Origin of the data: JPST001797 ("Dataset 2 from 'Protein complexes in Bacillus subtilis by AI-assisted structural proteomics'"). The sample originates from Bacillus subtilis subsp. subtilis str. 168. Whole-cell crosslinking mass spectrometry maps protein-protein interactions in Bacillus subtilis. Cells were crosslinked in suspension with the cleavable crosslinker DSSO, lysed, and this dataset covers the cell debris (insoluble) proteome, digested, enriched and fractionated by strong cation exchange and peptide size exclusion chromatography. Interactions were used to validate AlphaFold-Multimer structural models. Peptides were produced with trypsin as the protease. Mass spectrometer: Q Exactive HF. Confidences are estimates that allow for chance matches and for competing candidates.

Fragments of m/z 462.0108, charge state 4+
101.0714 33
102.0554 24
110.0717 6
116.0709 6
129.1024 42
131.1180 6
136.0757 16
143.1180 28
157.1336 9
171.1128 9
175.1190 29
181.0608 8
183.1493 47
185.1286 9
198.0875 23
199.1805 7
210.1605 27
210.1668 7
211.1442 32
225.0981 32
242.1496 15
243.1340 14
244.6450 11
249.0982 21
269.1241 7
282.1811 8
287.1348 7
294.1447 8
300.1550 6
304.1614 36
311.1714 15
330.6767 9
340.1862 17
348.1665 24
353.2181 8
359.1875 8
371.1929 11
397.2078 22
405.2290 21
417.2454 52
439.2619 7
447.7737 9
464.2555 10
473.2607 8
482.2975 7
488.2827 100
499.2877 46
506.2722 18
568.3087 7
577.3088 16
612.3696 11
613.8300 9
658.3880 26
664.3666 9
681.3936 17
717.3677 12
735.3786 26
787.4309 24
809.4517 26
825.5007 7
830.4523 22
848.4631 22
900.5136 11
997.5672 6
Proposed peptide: SHPLAATGLPLEGIALER (prob. 99%)
Mods: none; Formula: C82H137N23O25; Mass error: -0.8 ppm; Bonds covered: 12 of 17; Protein match: Nucleotide-binding protein YvcJ (yvcJ, O06973); Position in protein: 114-131; Species: Bacillus subtilis; Neutral mass: 1844.014 Da
Peak assignments:
175.1190,y1
304.1614,y2
417.2454,y3
488.2827,y4
244.6450,y4 2+
658.3880,y6
787.4309,y7
900.5136,y8
997.5672,y9
499.2877,y9 2+
225.0981,b2
506.2722,b5
577.3088,b6
735.3786,b8
848.4631,b9
473.2607,b10 2+
287.1348,y2-NH3
330.6767,b7-H2O 2+
717.3677,b8-H2O
359.1875,b8-H2O 2+
830.4523,b9-H2O
464.2555,b10-H2O 2+
613.8300,b13-H2O 2+
143.1180,int GL-CO
157.1336,int LA-CO
171.1128,int GL
183.1493,int PL-CO
185.1286,int LA
211.1442,int PL
242.1496,int GIA
243.1340,int LE
282.1811,int PLA
300.1550,int LEG
340.1862,int PLE
353.2181,int PLAA
371.1929,int EGIA
397.2078,int PLEG
102.0554,E immonium
110.0717,H immonium